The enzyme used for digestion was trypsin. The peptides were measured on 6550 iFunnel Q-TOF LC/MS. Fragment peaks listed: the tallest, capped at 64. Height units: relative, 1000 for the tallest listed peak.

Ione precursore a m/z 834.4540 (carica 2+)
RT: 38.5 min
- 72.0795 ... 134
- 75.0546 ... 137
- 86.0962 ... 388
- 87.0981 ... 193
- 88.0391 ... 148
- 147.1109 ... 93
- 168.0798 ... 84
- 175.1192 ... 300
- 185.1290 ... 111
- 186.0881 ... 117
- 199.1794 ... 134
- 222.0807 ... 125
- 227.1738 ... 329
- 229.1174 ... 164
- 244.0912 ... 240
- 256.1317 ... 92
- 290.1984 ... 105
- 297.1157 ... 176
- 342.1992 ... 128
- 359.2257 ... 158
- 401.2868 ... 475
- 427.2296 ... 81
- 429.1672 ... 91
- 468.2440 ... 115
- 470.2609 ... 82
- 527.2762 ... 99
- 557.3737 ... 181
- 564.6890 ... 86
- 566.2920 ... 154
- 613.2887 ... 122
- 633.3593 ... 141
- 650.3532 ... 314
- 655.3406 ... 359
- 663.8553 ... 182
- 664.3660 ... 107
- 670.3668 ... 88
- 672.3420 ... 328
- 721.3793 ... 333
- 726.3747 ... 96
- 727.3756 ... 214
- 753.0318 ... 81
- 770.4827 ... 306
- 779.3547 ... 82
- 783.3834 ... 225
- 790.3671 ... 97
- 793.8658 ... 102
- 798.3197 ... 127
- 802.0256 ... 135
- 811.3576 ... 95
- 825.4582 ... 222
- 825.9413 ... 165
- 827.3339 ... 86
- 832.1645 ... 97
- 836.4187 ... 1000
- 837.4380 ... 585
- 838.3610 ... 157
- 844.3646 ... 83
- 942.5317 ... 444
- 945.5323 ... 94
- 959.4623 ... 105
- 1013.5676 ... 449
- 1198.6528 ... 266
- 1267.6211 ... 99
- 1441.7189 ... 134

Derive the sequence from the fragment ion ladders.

Precursor (2+) at m/z 834.4540: neutral mass 1666.893 Da.

y series, read from the C-terminus, starting from water plus a proton (19.018):
y1 175.1192: +156.1014 = R
y3 401.2868: +226.1676 = perhaps L/I + L/I
y? 557.3737: +156.0869 = a gap that may be R, or G + V (this step gives no order)
y? 770.4827: +213.1090 = a gap that may be G + R, or N + V (this step gives no order)
y? 942.5317: +172.0490 = a gap that may be D + G (this step gives no order)
y? 1013.5676: +71.0359 = A
y? 1198.6528: +185.0852 = a gap that may be A + N, or G + Q (this step gives no order)
y? 1441.7189: +243.0661 = a gap that may be D + Q, or E + N (this step gives no order)
Subtract the last y ion from the whole peptide (MH+): 226.18 = perhaps L/I + L/I

b ladder from the N-terminus, baseline proton = 1.007:
b2 227.1738: +226.1665 = perhaps L/I + L/I
b3 342.1992: +115.0254 = D
b4 470.2609: +128.0617 = Q
b5 527.2762: +57.0153 = G
b6 655.3406: +128.0644 = Q
b7 726.3747: +71.0341 = A
b8 783.3834: +57.0087 = G
b? 1267.6211: +484.2377 = an open gap
Beyond the last b ion, up to the whole peptide (MH+, less water): 382.27 = an open gap

Given the precursor mass, the b ion at 783.3834 and the y ion at 770.4827 break bonds that are 115.04 apart: D

What the steps support is <226.1665>DQGQAGD<213.1090><156.0869><226.1676>R; they leave the rest open.

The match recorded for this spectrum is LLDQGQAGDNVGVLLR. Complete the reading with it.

226.1665: LL, 226.168 by calculation
213.1090: NV, 213.111 by calculation
156.0869: GV, 156.090 by calculation
226.1676: LL, 226.168 by calculation
Whole peptide: calculated 1666.900 Da, measured 1666.893.

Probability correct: 99%
Explained peaks: 401.29: y3 | 1013.57: y10 | 942.53: y9 | 86.10: L/I immonium | 655.34: b6 | 721.38: y14++ | 227.17: b2 | 770.48: y7 | 175.12: y1 | 1198.65: y12 | 244.09: internal-DQ | 783.38: b8 | 825.46: p-H2O++ | 663.86: y13++ | 557.37: y5 | 825.94: p-NH3++ | 229.12: internal-LD | 88.04: D immonium | 1441.72: y14 | 199.18: a2 | 72.08: V immonium | 342.20: b3 | 186.09: internal-QG | 527.28: b5 | 1267.62: b13 | 726.37: b7 | 429.17: internal-DQGQ | 470.26: b4